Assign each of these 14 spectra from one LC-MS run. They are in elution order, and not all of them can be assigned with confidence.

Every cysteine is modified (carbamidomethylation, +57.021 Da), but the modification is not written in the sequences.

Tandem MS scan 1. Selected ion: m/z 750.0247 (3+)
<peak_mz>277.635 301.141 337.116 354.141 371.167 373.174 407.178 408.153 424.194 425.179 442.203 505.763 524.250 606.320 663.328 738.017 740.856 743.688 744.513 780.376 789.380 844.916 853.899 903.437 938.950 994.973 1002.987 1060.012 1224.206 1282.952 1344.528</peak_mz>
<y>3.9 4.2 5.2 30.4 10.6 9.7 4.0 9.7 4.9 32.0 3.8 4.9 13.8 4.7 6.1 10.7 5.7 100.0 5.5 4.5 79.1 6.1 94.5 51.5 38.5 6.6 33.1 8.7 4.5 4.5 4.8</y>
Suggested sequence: QNQAVEPSRPSSSGSEASVSSR via the M+1 peak (90%)
Neutral mass: 2247.052 Da (M+1 peak)
What each peak is:
354.141 → b3-NH3
371.167 → b3
424.194 → b4-H2O
425.179 → b4-NH3
442.203 → b4
505.763 → b9^2+
524.250 → b5-NH3
606.320 → y6
740.856 → y15^2+
743.688 → parent-H2O^3+
780.376 → y16-H2O^2+
789.380 → y16^2+
853.899 → y17^2+
903.437 → y18^2+
938.950 → y19^2+
1002.987 → y20^2+
1060.012 → y21^2+

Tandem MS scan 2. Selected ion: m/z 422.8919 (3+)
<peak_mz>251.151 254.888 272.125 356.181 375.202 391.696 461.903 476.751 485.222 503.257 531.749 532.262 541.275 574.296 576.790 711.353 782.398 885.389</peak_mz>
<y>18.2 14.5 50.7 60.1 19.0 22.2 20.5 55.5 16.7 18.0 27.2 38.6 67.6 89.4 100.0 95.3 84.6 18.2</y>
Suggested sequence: LAEAVAHAEAQR via the M+1 peak (99%)
Neutral mass: 1265.654 Da (M+1 peak)
What each peak is:
272.125 → internal-AEA
356.181 → y6^2+
391.696 → y7^2+
476.751 → y9^2+
503.257 → y4
532.262 → y10-H2O^2+
541.275 → y10^2+
574.296 → y5
576.790 → y11^2+
711.353 → y6
782.398 → y7

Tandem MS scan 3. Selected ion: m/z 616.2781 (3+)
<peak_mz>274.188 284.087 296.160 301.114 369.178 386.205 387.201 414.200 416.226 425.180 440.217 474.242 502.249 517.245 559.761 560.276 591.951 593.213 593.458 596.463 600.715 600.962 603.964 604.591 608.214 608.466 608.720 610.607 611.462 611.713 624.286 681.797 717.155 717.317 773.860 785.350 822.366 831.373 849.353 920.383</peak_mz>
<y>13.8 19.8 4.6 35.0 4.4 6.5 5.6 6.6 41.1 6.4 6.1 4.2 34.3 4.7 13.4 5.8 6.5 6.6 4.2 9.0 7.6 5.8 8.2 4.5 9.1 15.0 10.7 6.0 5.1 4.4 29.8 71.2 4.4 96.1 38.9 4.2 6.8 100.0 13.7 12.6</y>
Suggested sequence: GQDLADEDGN[Deamidated]GNRTEVR (95%)
Neutral mass: 1845.812 Da
What each peak is:
274.188 → y2
284.087 → b3-NH3
301.114 → b3
386.205 → y3-NH3
387.201 → internal-RTE
414.200 → b4
416.226 → y7^2+
502.249 → y9^2+
559.761 → y10^2+
610.607 → parent-NH3^3+
624.286 → y11^2+
681.797 → y12^2+
717.317 → y13^2+
773.860 → y14^2+
822.366 → y15-H2O^2+
831.373 → y15^2+

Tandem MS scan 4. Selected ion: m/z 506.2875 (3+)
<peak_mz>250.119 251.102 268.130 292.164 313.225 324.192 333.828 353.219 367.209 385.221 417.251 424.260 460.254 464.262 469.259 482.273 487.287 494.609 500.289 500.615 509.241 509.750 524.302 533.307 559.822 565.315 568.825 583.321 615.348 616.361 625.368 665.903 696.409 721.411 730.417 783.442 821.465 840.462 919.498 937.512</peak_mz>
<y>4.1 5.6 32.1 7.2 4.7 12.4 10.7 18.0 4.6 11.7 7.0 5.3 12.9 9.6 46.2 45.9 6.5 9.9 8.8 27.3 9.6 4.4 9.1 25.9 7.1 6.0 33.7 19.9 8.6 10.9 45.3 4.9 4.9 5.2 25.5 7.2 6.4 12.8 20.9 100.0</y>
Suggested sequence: GQ[Ammonia-loss]VLAKPGSITPHTK (70%)
Neutral mass: 1515.841 Da
What each peak is:
250.119 → b3-H2O
251.102 → b3-NH3
268.130 → b3
292.164 → y5^2+
313.225 → internal-LAK
324.192 → internal-Q[Ammonia-loss]VL
367.209 → y3-H2O
385.221 → y3
460.254 → y9-H2O^2+
464.262 → y4-H2O
469.259 → y9^2+
482.273 → y4
500.289 → parent-H2O^3+
500.615 → parent-NH3^3+
524.302 → y10-H2O^2+
533.307 → y10^2+
559.822 → y11-H2O^2+
565.315 → y5-H2O
568.825 → y11^2+
583.321 → y5
616.361 → y12-H2O^2+
625.368 → y12^2+
665.903 → y13-H2O^2+
696.409 → y6
721.411 → y14-H2O^2+
730.417 → y14^2+
783.442 → y7
840.462 → y8
919.498 → y9-H2O
937.512 → y9

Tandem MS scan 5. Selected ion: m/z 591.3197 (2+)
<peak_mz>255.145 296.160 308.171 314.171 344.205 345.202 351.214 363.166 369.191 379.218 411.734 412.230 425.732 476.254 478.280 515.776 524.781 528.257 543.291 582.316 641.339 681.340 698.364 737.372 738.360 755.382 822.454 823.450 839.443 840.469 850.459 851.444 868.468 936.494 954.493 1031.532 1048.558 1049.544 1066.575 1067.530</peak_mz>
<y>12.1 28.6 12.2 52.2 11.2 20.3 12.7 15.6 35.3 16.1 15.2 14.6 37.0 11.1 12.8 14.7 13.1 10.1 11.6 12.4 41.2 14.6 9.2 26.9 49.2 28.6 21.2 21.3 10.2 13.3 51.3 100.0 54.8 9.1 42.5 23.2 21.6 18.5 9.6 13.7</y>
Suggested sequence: QVYVAHGIPTP (99%)
Neutral mass: 1180.625 Da
What each peak is:
296.160 → y3-H2O
308.171 → internal-VAH
314.171 → y3
369.191 → b7-H2O^2+
425.732 → b8-H2O^2+
524.781 → b10-H2O^2+
543.291 → b5-H2O
582.316 → parent-H2O^2+
681.340 → b6-NH3
698.364 → b6
737.372 → b7-H2O
738.360 → b7-NH3
755.382 → b7
840.469 → a8
850.459 → b8-H2O
851.444 → b8-NH3
868.468 → b8
936.494 → y9-H2O
954.493 → y9
1048.558 → b10-H2O
1049.544 → b10-NH3
1066.575 → b10

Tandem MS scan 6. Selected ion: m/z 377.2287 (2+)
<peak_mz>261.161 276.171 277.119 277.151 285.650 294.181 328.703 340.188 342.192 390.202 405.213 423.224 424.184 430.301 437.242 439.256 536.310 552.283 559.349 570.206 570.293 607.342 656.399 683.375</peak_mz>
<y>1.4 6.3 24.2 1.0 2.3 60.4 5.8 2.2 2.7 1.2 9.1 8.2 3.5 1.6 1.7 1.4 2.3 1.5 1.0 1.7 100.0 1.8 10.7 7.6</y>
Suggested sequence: PPELVAK (90%)
Neutral mass: 752.443 Da
What each peak is:
328.703 → y6^2+
430.301 → y4
437.242 → b4
536.310 → b5
559.349 → y5
607.342 → b6
656.399 → y6

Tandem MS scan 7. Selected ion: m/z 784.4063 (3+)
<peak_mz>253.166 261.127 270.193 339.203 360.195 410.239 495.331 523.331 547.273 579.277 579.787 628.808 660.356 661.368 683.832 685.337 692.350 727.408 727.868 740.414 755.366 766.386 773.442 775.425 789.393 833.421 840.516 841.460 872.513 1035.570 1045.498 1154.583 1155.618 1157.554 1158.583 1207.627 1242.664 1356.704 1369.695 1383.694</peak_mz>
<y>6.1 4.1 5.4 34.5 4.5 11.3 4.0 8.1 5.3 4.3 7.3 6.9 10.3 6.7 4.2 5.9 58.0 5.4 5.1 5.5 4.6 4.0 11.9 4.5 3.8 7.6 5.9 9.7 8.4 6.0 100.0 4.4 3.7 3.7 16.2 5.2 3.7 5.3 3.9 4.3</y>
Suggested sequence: LRPPFETPSECYVLLEAEAK via the M+2 peak (90%)
Neutral mass: 2350.197 Da (M+2 peak)
What each peak is:
253.166 → b2-NH3
270.193 → b2
547.273 → y5
660.356 → y6
740.414 → b6
773.442 → y7
841.460 → b7
872.513 → y8
1035.570 → y9
1154.583 → b10

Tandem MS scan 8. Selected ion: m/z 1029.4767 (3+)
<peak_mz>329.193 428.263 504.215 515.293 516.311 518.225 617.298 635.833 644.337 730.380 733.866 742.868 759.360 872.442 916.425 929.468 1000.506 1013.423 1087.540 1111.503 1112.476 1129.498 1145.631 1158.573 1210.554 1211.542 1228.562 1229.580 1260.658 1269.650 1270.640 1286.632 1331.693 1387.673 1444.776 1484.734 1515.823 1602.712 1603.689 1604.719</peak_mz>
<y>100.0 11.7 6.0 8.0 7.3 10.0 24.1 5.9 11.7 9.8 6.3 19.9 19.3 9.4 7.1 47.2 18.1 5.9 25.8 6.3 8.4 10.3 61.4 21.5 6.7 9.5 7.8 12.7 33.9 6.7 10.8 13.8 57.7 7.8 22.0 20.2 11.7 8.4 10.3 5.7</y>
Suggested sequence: NTYN[Deamidated]GFGQFVVEMNPTGAASAGLDESVPGR (75%); else N[Deamidated]TYNGFGQFVVEMNPTGAASAGLDESVPGR (10%)
Neutral mass: 3085.408 Da
What each peak is for the first candidate:
329.193 → y3
428.263 → y4
515.293 → y5
644.337 → y6
733.866 → y16-H2O^2+
742.868 → y16^2+
759.360 → y7
872.442 → y8
929.468 → y9
1000.506 → y10
1087.540 → y11
1112.476 → b10-NH3
1129.498 → b10
1158.573 → y12
1210.554 → b11-H2O
1211.542 → b11-NH3
1228.562 → b11
1286.632 → y14
1387.673 → y15
1484.734 → y16

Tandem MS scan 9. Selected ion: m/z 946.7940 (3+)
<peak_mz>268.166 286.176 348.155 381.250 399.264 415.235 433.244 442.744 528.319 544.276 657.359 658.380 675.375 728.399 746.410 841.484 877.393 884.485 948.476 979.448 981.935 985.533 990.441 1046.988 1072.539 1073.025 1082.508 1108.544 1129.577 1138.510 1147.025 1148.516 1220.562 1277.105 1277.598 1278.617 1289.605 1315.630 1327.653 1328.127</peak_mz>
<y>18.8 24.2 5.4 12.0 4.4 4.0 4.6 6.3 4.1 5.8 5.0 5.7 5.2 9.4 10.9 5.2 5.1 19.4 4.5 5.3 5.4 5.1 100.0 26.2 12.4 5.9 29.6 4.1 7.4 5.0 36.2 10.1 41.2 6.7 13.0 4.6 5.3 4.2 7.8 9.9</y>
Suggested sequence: ALTLFEALPEGQEGACGSTPEEQLLR with a sodium ion in place of a proton (+21.982 Da); the site is not settled (40%)
Neutral mass: 2837.360 Da
What each peak is:
268.166 → b3-H2O
286.176 → b3
348.155 → internal-FEA
381.250 → b4-H2O
399.264 → b4
442.744 → y7^2+
528.319 → b5-H2O
657.359 → b6-H2O
658.380 → y5
675.375 → b6
728.399 → b7-H2O
746.410 → b7
841.484 → b8-H2O
877.393 → y16^2+
884.485 → y7
981.935 → y18-NH3^2+
985.533 → y8
990.441 → y18^2+
1046.988 → y19^2+
1082.508 → y20^2+
1129.577 → y10
1138.510 → y21-NH3^2+
1147.025 → y21^2+
1220.562 → y22^2+
1277.105 → y23^2+
1277.598 → y23^2+ isotope
1289.605 → y11

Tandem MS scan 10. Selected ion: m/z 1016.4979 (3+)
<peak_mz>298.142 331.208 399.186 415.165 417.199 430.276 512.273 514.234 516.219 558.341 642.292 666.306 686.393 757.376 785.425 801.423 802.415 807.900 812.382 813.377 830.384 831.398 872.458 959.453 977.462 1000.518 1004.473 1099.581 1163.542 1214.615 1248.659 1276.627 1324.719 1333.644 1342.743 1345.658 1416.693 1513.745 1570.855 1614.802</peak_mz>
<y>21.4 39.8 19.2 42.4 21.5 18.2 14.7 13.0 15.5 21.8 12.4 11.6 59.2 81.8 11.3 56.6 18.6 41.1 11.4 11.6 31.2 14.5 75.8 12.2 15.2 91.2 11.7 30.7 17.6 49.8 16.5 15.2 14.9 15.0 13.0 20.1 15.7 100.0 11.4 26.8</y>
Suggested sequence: DTVVLDNAFADLGVTPAMDVQADGAQVGVR via the M+3 peak (50%); else DTVLLDN[Deamidated]AFADLGVSPAMDVQADGAQVGVR via the M+2 peak (35%)
Neutral mass: 3046.472 Da (M+3 peak)
What each peak is for the first candidate:
298.142 → b3-H2O
331.208 → y3
415.165 → internal-PAMD
430.276 → y4
514.234 → internal-PAMDV
558.341 → y5
642.292 → internal-PAMDVQ
686.393 → y7
757.376 → b7
801.423 → y8
807.900 → y16^2+
872.458 → y9
1000.518 → y10
1099.581 → y11
1214.615 → y12
1345.658 → y13
1416.693 → y14
1513.745 → y15
1614.802 → y16

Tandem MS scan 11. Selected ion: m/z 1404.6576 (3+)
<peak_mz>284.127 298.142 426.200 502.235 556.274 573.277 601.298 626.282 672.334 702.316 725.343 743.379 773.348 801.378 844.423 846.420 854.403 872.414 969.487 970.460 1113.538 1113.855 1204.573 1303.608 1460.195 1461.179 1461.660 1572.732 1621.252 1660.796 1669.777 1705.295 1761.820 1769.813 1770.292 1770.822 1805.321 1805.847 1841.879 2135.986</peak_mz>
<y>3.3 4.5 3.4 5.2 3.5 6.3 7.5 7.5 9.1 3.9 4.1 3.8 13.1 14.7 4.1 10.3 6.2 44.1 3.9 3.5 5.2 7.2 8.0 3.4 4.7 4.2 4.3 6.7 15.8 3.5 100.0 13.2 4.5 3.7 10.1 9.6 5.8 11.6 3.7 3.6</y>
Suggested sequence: VFGPEAAEAPPPQGPTAEEVLQEFQEAADESAAPMEEGKR via the M+2 peak (90%)
Neutral mass: 4210.951 Da (M+2 peak)
What each peak is:
298.142 → internal-PEA
601.298 → b6
672.334 → b7
801.378 → b8
844.423 → a9
846.420 → y7
854.403 → b9-H2O
872.414 → b9
1204.573 → y11
1461.660 → y14
1572.732 → y29^2+
1621.252 → y30^2+
1669.777 → y31^2+
1705.295 → y32^2+
1769.813 → y33^2+
1805.321 → y34^2+

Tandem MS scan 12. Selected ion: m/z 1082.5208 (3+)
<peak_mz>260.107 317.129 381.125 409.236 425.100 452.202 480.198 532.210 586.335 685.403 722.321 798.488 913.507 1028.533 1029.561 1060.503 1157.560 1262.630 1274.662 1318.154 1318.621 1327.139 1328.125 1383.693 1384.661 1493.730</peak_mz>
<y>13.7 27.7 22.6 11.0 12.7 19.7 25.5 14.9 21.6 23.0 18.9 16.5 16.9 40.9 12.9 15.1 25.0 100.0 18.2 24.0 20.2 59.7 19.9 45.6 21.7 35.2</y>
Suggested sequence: VCGYIEPLPSDAVQQYEFVDDIVGGSIPR plus a sodium ion in place of a proton (+21.982 Da), site not determined (40%)
Neutral mass: 3244.541 Da
What each peak is:
260.107 → b2
317.129 → b3
381.125 → internal-CGY
480.198 → b4
586.335 → y6
685.403 → y7
722.321 → b6
798.488 → y8
913.507 → y9
1028.533 → y10
1157.560 → y21^2+
1262.630 → y23^2+
1274.662 → y12
1318.154 → y24-H2O^2+
1318.621 → y24-NH3^2+
1327.139 → y24^2+
1383.693 → y25^2+
1493.730 → y27^2+

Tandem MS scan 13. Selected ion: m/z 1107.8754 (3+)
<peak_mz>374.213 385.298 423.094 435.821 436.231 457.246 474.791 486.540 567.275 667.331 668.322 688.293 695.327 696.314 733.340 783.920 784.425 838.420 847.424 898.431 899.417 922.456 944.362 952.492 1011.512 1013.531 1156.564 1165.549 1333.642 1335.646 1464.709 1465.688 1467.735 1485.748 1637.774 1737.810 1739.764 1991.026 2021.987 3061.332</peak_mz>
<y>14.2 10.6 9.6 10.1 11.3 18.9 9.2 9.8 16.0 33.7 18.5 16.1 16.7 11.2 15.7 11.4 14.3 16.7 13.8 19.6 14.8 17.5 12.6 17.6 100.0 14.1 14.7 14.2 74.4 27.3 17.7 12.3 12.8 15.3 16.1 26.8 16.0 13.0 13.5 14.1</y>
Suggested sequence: KTDGN[Deamidated]GNPILPYLTVTGDMPAGWNLQMFNR (65%); else KTDGNGN[Deamidated]PILPYLTVTGDMPAGWNLQMFNR (15%)
Neutral mass: 3320.604 Da
What each peak is for the first candidate:
436.231 → y3
567.275 → y4
667.331 → y11^2+
688.293 → b7
695.327 → y5
783.920 → b15-H2O^2+
784.425 → b15-H2O^2+ isotope
898.431 → b9
922.456 → y7
1011.512 → b10
1165.549 → y9
1333.642 → y11
1464.709 → y12
1467.735 → b14-H2O
1485.748 → b14
1737.810 → y15

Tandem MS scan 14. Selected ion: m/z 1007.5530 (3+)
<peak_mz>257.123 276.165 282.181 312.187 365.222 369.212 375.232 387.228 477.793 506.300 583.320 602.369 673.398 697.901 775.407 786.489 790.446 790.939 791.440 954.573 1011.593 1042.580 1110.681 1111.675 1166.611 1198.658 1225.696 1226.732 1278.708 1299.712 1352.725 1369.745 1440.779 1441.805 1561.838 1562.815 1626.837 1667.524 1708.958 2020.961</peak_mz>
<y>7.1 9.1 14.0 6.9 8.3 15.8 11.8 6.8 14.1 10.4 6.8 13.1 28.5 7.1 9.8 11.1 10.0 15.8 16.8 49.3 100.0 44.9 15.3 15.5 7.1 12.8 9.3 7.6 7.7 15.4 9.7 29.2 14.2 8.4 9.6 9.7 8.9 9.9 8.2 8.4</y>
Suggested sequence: ISVSINGPLETALVNAAGSDVGPALAQVVTR via the M+1 peak (75%); else ISVSINGPLETALVN[Deamidated]AAGSDVGPALAQVVTR (5%); else ISVSIN[Deamidated]GPLETALVNAAGSDVGPALAQVVTR (5%)
Neutral mass: 3019.637 Da (M+1 peak)
What each peak is for the first candidate:
257.123 → internal-NAA
276.165 → y2
282.181 → b3-H2O
369.212 → b4-H2O
375.232 → y3
387.228 → b4
477.793 → y9^2+
506.300 → y10^2+
602.369 → y5
673.398 → y6
786.489 → y7
954.573 → y9
1011.593 → y10
1110.681 → y11
1111.675 → y11 isotope
1166.611 → y24-NH3^2+
1225.696 → y12
1278.708 → b13-NH3
1352.725 → y14-NH3
1369.745 → y14
1440.779 → y15
1561.838 → b16-H2O
1562.815 → b16-NH3

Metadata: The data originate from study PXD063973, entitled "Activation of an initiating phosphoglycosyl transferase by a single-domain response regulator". Source organism: Myxococcus xanthus DK 1622. Sample details: strain: DK1622 background; material: cells. The sample was digested using trypsin. Run on Orbitrap Exploris 480, fragmented with HCD.